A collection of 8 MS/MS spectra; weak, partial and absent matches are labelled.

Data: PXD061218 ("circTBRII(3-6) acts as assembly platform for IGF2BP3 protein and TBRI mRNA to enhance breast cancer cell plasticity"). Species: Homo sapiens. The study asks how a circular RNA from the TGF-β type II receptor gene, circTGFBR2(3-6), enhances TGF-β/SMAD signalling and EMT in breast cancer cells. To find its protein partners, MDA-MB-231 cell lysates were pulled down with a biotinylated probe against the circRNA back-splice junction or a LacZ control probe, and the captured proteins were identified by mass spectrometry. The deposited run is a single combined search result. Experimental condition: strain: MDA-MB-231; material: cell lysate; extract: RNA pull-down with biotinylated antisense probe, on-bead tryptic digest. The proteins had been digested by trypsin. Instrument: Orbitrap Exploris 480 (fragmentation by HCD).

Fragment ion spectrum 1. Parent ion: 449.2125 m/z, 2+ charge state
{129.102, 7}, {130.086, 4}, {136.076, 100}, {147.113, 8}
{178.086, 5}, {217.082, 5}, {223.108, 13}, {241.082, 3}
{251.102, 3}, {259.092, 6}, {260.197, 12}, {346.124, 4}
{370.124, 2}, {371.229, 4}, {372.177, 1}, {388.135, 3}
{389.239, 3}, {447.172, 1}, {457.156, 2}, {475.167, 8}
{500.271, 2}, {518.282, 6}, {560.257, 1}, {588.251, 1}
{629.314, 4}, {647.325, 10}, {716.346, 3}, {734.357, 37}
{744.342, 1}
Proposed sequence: YSEEELK
Probability correct: 99%
Other possibilities: -
Precursor error: -2.5 ppm
Termini: one end was not made by the enzyme
Ions assigned: y1-H2O = 129.102, y1-NH3 = 130.086, immonium Y = 136.076, y1 = 147.113, internal SE = 217.082, a2 = 223.108, internal EE-H2O = 241.082, b2 = 251.102, internal EE = 259.092, y2 = 260.197, internal SEE = 346.124, internal EEE-H2O = 370.124, y3-H2O = 371.229, internal EEL = 372.177, internal EEE = 388.135, y3 = 389.239, internal SEEE = 475.167, y4-H2O = 500.271, y4 = 518.282, y5-H2O = 629.314, y5 = 647.325, y6-H2O = 716.346, y6 = 734.357

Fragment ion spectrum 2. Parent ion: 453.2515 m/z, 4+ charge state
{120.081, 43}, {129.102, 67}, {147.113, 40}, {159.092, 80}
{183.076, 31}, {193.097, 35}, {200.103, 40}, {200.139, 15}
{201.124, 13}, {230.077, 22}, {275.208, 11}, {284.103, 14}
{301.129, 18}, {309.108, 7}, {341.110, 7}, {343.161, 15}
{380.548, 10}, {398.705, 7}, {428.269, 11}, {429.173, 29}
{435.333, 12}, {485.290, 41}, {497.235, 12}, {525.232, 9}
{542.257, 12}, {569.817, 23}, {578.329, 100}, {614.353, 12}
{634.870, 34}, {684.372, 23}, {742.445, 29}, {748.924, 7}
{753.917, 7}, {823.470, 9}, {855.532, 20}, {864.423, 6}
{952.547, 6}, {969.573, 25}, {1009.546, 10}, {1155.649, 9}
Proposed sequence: AQNDLIWNIKD(-h2o)ELKK
Probability correct: 50%
Other possibilities: AQNDLIWNIKDE(-h2o)LKK (confidence 35%)
The doubt is over which residue is modified.
Ions assigned for the first candidate: y1-H2O = 129.102, y1 = 147.113, immonium W = 159.092, b2-NH3 = 183.076, b2 = 200.103, internal ND = 230.077, y2 = 275.208, internal WN = 301.129, internal NDL = 343.161, y7^2 = 428.269, b4 = 429.173, y8^2 = 485.290, b5-NH3 = 525.232, b5 = 542.257, y9-NH3^2 = 569.817, y9^2 = 578.329, y5 = 614.353, y10^2 = 634.870, y6 = 742.445, y12^2 = 748.924, y7 = 855.532, y8-NH3 = 952.547, y8 = 969.573, y9 = 1155.649

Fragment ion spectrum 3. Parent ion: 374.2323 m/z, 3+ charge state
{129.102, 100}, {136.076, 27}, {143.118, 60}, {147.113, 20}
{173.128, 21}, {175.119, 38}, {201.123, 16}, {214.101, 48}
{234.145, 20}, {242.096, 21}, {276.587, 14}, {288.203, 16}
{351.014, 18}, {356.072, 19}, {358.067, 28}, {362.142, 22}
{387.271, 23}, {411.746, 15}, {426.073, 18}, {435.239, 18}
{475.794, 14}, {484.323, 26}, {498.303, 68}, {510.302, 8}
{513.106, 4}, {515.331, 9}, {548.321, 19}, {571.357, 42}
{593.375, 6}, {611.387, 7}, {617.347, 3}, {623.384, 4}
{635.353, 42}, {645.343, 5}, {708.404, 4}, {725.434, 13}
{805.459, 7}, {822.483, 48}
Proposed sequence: AVKPNLQ(-nh3)VLR
Probability correct: 70%
Other possibilities: -
Ions assigned: a2 = 143.118, y1 = 175.119, y2 = 288.203, y3 = 387.271, y7^2 = 411.746, y8^2 = 475.794, y4 = 498.303, b5 = 510.302, y5 = 611.387, b6 = 623.384, y6-NH3 = 708.404, y6 = 725.434, y7-NH3 = 805.459, y7 = 822.483

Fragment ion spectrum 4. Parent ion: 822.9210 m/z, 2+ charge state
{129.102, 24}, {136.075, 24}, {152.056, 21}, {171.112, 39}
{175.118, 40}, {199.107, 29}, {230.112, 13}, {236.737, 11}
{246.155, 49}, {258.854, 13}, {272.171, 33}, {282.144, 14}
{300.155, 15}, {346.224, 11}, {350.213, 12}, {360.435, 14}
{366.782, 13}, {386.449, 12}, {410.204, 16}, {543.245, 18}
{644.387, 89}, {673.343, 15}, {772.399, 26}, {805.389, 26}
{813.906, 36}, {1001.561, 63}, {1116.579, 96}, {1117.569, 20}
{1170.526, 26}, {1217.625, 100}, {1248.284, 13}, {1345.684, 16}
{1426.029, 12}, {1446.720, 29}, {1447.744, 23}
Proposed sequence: TPTQTN(deam)GSNVPFKPR
Probability correct: 99%
Other possibilities: -
Precursor error: +0.4 ppm
Ions assigned: a2 = 171.112, y1 = 175.118, b2 = 199.107, internal TQ = 230.112, y2 = 272.171, b3-H2O = 282.144, b3 = 300.155, b4-H2O = 410.204, y5 = 644.387, y12^2 = 673.343, y14^2 = 772.399, precursor-H2O^2 = 813.906, y9 = 1001.561, y10 = 1116.579, y11 = 1217.625, y12 = 1345.684, y13 = 1446.720

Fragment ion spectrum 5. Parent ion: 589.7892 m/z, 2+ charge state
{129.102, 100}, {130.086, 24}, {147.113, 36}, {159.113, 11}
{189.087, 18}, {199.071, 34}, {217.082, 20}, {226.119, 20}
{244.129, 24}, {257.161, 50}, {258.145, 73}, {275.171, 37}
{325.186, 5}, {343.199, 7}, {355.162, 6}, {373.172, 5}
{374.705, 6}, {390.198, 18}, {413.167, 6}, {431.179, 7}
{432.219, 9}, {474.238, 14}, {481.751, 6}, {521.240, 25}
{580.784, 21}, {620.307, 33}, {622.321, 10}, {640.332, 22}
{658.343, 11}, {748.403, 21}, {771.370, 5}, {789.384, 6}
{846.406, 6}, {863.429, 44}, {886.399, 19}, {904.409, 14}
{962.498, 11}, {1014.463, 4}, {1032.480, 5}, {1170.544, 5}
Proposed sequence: ESVDKVMDQK
Probability correct: 99%
Other possibilities: -
Precursor error: -0.9 ppm
Termini: one end was not made by the enzyme
Ions assigned: y1-H2O = 129.102, y1-NH3 = 130.086, y1 = 147.113, a2 = 189.087, b2-H2O = 199.071, b2 = 217.082, internal DK = 244.129, y2-H2O = 257.161, y2-NH3 = 258.145, y2 = 275.171, internal VDK = 343.199, y3-NH3 = 373.172, y6^2 = 374.705, y3 = 390.198, b4-H2O = 413.167, b4 = 431.179, y7^2 = 432.219, internal DKVM = 474.238, y8^2 = 481.751, y4 = 521.240, precursor-H2O^2 = 580.784, y5 = 620.307, b6-H2O = 640.332, b6 = 658.343, y6 = 748.403, b7-H2O = 771.370, b7 = 789.384, y7-NH3 = 846.406, y7 = 863.429, b8-H2O = 886.399, b8 = 904.409, y8 = 962.498, b9-H2O = 1014.463

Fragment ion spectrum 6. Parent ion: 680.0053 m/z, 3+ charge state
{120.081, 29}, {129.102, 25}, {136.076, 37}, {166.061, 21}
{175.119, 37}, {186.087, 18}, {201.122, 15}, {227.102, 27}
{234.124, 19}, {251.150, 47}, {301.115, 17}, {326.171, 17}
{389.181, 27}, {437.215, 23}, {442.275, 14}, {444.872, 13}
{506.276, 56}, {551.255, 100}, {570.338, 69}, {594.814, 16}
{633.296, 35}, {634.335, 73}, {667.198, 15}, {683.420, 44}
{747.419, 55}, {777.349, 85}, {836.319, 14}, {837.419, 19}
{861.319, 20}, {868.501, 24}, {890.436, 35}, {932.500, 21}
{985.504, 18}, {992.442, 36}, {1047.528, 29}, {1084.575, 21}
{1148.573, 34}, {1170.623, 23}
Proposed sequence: IHN(deam)ANPELTDGQIQAM(ox)LR
Probability correct: 75%
Other possibilities: IHNAN(deam)PELTDGQIQAM(ox)LR (confidence 20%)
The doubt is over which residue is modified.
Ions assigned for the first candidate: y1 = 175.119, internal AN = 186.087, internal PE = 227.102, b2 = 251.150, internal N(deam)AN = 301.115, b7^2 = 389.181, b4 = 437.215, y4-CH4SO = 442.275, y4 = 506.276, b5 = 551.255, y5-CH4SO = 570.338, y5 = 634.335, y6-CH4SO = 683.420, y6 = 747.419, b7 = 777.349, y8-CH4SO = 868.501, b8 = 890.436, y8 = 932.500, y9 = 1047.528, y10-CH4SO = 1084.575, y10 = 1148.573

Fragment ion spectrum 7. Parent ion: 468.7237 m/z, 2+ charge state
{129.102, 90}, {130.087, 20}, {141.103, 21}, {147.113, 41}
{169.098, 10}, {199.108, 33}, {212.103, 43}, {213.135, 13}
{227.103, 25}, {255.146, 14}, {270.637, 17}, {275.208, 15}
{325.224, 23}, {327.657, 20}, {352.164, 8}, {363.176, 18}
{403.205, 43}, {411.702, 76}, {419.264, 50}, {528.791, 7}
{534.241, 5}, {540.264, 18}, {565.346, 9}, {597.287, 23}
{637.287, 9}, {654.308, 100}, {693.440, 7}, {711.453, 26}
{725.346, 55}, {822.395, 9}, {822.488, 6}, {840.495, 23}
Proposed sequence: GGPAGGHGGNR
Probability correct: 99%
Other possibilities: -
Precursor error: +0.7 ppm
Termini: one end was not made by the enzyme
Ions assigned: internal PA-CO = 141.103, internal PA = 169.098, b3 = 212.103, y5^2 = 270.637, y7^2 = 327.657, y8^2 = 363.176, y4 = 403.205, y9^2 = 411.702, b7 = 534.241, y5 = 540.264, y6 = 597.287, y7-NH3 = 637.287, y7 = 654.308, y8 = 725.346, y9 = 822.395

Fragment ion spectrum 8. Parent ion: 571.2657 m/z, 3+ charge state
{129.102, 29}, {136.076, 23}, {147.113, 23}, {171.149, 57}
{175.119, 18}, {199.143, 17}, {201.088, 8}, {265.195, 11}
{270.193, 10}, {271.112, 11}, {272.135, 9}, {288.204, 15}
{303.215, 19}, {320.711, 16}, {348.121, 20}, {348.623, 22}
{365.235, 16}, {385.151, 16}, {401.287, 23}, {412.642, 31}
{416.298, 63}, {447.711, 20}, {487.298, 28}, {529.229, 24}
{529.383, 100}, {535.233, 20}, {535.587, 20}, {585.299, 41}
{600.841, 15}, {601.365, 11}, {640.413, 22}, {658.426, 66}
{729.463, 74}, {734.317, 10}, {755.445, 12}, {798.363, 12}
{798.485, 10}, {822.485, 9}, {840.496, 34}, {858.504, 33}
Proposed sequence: EMMAMEEAEELLKR with an M+2 precursor
Probability correct: 65%
Other possibilities: EMMAMEEEAELLKR with an M+2 precursor (confidence 15%)
The peaks leave doubt about the order of one residue pair.
Ions assigned for the first candidate: y1 = 175.119, y4^2 = 265.195, y2 = 303.215, y5-H2O^2 = 320.711, y3 = 416.298, y4 = 529.383, y5-H2O = 640.413, y5 = 658.426, y7-H2O = 840.496, y7 = 858.504